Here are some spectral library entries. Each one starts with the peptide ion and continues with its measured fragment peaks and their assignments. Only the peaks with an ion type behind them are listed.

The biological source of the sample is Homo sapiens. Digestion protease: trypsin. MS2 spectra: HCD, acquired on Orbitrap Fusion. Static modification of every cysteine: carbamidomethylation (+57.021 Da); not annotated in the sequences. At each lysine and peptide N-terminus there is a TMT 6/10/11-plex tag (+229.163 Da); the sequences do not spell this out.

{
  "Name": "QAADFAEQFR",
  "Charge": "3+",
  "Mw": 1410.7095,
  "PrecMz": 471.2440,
  "ions": [[120.081,100,"imm. F"],[615.329,71,"b4"],[429.265,38,"b2"],[358.229,27,"b1"],[650.326,25,"y5"],[579.287,23,"y4"],[175.119,19,"y1"],[450.246,16,"y3"],[230.170,15,"tag ion"],[500.305,12,"b3"],[305.161,8,"y2-NH3"],[762.398,8,"b5"],[322.187,8,"y2"],[330.233,7,"a1"],[158.092,6,"y1-NH3"],[561.280,6,"y4-H2O"],[433.221,6,"y3-NH3"],[797.393,5,"y6"],[734.400,5,"a5"],[401.273,5,"a2"],[240.097,4,"EQ-H2O internal"],[912.424,4,"y7"],[173.091,3,"AE-CO internal"],[201.087,3,"AE internal"],[258.107,3,"EQ internal"],[187.071,2,"AD internal"]]
}
Est. probability: 99%

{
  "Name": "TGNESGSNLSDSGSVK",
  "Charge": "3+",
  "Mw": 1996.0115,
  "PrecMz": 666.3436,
  "ions": [[376.274,100,"y1"],[976.452,82,"b8"],[230.169,60,"tag ion"],[619.395,54,"y4"],[706.426,48,"y5"],[475.342,46,"y2"],[631.322,46,"b4"],[908.486,42,"y7"],[862.406,36,"b7"],[821.453,34,"y6"],[562.373,31,"y3"],[502.281,30,"b3"],[775.373,30,"b6"],[718.354,28,"b5"],[844.398,26,"b7-H2O"],[948.451,16,"a8"],[603.328,14,"a4"],[834.411,14,"a7"],[203.065,12,"SD internal"],[145.060,12,"SG internal"],[890.481,11,"y7-H2O"],[202.081,11,"SN internal"],[958.440,9,"b8-H2O"],[757.360,8,"b6-H2O"],[331.215,8,"b1"],[601.384,7,"y4-H2O"],[803.436,7,"y6-H2O"],[388.237,7,"b2"],[1089.532,6,"b9"],[1061.541,6,"a9"],[185.055,5,"SD-H2O internal"]]
}
Est. probability: 99%

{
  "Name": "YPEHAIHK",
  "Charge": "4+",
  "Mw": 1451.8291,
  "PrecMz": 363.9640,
  "ions": [[393.232,100,"b1"],[230.169,94,"tag ion"],[376.274,65,"y1"],[513.334,37,"y2"],[257.170,37,"y2(2+)"],[619.327,35,"b3"],[378.697,35,"b4(2+)"],[209.102,27,"HA internal"],[626.421,12,"y3"],[249.098,10,"EH-H2O internal"],[136.076,10,"imm. Y"],[417.761,10,"y5(2+)"],[697.457,9,"y4"],[181.108,8,"HA-CO internal"],[414.213,7,"b5(2+)"],[591.338,6,"a3"],[313.713,6,"y3(2+)"],[338.146,6,"EHA internal"],[320.133,5,"EHA-H2O internal"],[349.231,5,"y4(2+)"],[267.107,5,"EH internal"]]
}
Est. probability: 99%

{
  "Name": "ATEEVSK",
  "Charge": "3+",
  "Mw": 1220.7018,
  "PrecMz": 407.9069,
  "ions": [[463.306,100,"y2"],[531.296,53,"b3"],[660.336,51,"b4"],[230.169,41,"tag ion"],[376.275,40,"y1"],[632.343,22,"a4"],[402.254,18,"b2"],[503.301,14,"a3"],[301.206,11,"b1"],[562.377,10,"y3"],[384.241,9,"b2-H2O"],[513.288,4,"b3-H2O"],[374.260,4,"a2"],[273.211,4,"a1"],[232.157,3,"y2(2+)"],[223.150,2,"y2-H2O(2+)"]]
}
Est. probability: 98%